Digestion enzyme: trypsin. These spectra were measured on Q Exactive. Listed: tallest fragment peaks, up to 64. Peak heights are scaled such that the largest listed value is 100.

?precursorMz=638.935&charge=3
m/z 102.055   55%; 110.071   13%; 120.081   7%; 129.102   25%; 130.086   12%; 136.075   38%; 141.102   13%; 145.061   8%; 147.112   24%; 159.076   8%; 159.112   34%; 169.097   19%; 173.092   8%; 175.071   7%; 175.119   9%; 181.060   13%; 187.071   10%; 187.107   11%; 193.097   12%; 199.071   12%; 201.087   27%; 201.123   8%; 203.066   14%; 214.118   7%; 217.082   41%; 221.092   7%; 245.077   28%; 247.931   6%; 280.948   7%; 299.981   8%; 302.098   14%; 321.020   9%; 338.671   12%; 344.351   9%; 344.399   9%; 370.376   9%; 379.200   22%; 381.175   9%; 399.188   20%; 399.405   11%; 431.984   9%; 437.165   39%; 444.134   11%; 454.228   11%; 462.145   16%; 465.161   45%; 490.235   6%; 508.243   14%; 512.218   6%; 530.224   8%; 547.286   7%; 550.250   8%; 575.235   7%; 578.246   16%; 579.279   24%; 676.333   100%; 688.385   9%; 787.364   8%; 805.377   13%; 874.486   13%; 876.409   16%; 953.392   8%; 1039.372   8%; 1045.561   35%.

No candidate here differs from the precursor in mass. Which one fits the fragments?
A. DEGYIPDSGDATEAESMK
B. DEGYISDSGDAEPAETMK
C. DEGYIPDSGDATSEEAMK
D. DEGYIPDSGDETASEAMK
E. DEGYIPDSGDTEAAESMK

Answer: B (DEGYISDSGDAEPAETMK).

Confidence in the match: near certain
Ions assigned: 102.055 immonium E; 129.102 y1-H2O; 130.086 y1-NH3; 136.075 immonium Y; 141.102 int. PA-CO; 145.061 int. SG; 147.112 y1; 159.076 int. EG-CO; 169.097 int. PA; 173.092 int. AE-CO; 175.071 int. SD-CO; 187.071 int. EG; 193.097 int. GY-CO; 201.087 int. AE; 201.123 int. IS; 203.066 int. SD; 217.082 a2; 221.092 int. GY; 245.077 b2; 302.098 b3; 338.671 y6 2+; 379.200 y3; 399.188 int. PAET; 437.165 a4; 465.161 b4; 490.235 y4-H2O; 508.243 y4; 530.224 int. PAETM; 550.250 a5; 578.246 b5; 579.279 y5; 676.333 y6; 787.364 y7-H2O; 805.377 y7; 876.409 y8; 1039.372 b10